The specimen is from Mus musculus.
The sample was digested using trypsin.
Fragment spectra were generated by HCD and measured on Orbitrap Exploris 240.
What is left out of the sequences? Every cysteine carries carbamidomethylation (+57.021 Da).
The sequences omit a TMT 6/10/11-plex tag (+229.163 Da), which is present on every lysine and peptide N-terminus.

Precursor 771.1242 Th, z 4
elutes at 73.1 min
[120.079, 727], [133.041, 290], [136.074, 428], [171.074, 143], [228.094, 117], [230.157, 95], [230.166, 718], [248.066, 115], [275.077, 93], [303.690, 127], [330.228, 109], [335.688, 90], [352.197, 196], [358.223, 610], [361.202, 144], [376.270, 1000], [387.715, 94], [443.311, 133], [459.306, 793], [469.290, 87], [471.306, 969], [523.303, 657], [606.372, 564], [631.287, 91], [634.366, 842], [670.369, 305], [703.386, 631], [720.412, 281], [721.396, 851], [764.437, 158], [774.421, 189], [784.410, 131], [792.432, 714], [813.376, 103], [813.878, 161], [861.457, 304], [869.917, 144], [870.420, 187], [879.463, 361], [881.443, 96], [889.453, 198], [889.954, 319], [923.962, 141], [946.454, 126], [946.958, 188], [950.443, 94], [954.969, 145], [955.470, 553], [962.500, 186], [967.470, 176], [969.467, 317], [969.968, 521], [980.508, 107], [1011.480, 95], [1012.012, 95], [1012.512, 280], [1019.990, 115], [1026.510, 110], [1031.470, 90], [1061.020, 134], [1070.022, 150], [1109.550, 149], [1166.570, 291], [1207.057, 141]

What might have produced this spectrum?
QLYSASTEGLLNRDCISCNFM[Oxidation]K
Certainty: 99%
Lower-ranked matches: none close

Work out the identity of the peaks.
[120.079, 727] imm(F), [133.041, 290] imm(C(cam)), [136.074, 428] imm(Y), [171.074, 143] n/a, [228.094, 117] n/a, [230.157, 95] n/a, [230.166, 718] intact tag, [248.066, 115] internal-SC, [275.077, 93] internal-CN, [303.690, 127] y3-CH4SO++, [330.228, 109] a1+, [335.688, 90] y3++, [352.197, 196] n/a, [358.223, 610] b1+, [361.202, 144] n/a, [376.270, 1000] y1+, [387.715, 94] n/a, [443.311, 133] a2+, [459.306, 793] y2-CH4SO+, [469.290, 87] n/a, [471.306, 969] b2+, [523.303, 657] y2+, [606.372, 564] a3+, [631.287, 91] n/a, [634.366, 842] b3+, [670.369, 305] y3+, [703.386, 631] b4-H2O+, [720.412, 281] y4-CH4SO+, [721.396, 851] b4+, [764.437, 158] a5+, [774.421, 189] b5-H2O+, [784.410, 131] y4+, [792.432, 714] b5+, [813.376, 103] n/a, [813.878, 161] n/a, [861.457, 304] b6-H2O+, [869.917, 144] n/a, [870.420, 187] n/a, [879.463, 361] b6+, [881.443, 96] n/a, [889.453, 198] b14++, [889.954, 319] b14++ M+1, [923.962, 141] n/a, [946.454, 126] n/a, [946.958, 188] n/a, [950.443, 94] n/a, [954.969, 145] n/a, [955.470, 553] n/a, [962.500, 186] b7-H2O+, [967.470, 176] y6-CH4SO+, [969.467, 317] b15++, [969.968, 521] b15++ M+1, [980.508, 107] b7+, [1011.480, 95] n/a, [1012.012, 95] n/a, [1012.512, 280] n/a, [1019.990, 115] n/a, [1026.510, 110] n/a, [1031.470, 90] y6+, [1061.020, 134] b17-NH3++, [1070.022, 150] n/a, [1109.550, 149] b8+, [1166.570, 291] b9+, [1207.057, 141] n/a

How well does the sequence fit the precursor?
Expected m/z 771.1357; deviation -14.9 ppm.

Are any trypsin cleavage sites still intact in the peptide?
1 (after R13).